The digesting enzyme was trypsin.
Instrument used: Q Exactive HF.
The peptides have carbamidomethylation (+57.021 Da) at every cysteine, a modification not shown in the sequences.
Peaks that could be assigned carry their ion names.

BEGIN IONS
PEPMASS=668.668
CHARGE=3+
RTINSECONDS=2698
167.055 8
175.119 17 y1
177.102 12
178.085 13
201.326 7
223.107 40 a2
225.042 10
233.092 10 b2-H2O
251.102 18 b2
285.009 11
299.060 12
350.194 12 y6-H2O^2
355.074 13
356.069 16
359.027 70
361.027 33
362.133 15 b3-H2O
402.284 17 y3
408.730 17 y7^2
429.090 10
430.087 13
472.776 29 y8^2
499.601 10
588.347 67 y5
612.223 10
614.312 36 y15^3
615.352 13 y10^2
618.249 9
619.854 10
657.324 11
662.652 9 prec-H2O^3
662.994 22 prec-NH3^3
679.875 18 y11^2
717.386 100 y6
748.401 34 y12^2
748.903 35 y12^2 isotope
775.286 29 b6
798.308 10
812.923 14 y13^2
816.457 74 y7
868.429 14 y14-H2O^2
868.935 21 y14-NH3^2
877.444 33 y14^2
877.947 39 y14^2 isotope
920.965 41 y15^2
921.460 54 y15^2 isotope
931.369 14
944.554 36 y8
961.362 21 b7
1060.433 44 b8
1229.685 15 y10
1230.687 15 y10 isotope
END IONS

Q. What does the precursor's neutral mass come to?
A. Result 2002.982 Da; calc: (m/z − 1.00728) × 3.

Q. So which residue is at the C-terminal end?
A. Arginine, R.

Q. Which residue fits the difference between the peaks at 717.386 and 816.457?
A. The spacing comes out at 99.071. That corresponds to valine (V), residue mass 99.068.

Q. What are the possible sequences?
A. YSEEHEWVKVEGEKVR
Probability: 0.99